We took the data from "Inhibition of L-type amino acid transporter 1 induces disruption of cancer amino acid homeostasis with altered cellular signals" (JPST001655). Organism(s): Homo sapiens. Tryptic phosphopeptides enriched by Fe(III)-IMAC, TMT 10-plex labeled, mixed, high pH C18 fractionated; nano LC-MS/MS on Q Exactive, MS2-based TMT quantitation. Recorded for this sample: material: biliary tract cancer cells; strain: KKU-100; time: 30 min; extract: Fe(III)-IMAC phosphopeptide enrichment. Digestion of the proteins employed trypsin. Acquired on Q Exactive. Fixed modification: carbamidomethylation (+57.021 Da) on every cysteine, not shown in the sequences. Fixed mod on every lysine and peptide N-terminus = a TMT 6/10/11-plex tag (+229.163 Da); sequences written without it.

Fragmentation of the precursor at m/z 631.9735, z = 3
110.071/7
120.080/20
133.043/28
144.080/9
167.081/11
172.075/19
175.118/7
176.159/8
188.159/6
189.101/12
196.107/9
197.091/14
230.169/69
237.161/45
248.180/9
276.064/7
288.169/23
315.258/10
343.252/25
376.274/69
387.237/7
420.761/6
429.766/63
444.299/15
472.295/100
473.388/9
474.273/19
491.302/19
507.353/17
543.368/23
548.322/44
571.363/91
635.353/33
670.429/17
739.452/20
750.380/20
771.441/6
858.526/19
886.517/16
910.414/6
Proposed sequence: LEVVS[Phospho]FCDSGDK
Probability correct: 99%
Not ruled out: none
Elemental formula: C73[13C]8H131N16[15N]2O29PS
Precursor mass error: -0.5 ppm
Intensity explained: 68%
Backbone bonds with an ion: 10 of 11
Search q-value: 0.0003
Observed mass: 1892.899 Da
Explained peaks:
120.08,imm F
133.04,imm C(cam)
230.17,intact tag
276.06,int(CD)
315.26,a1
343.25,b1
376.27,y1
444.30,a2
472.30,b2
474.27,y2-NH3
491.30,y2
543.37,a3
548.32,y3
571.36,b3
635.35,y4
670.43,b4
739.45,b5-H3PO4
750.38,y5
886.52,b6-H3PO4
910.41,y6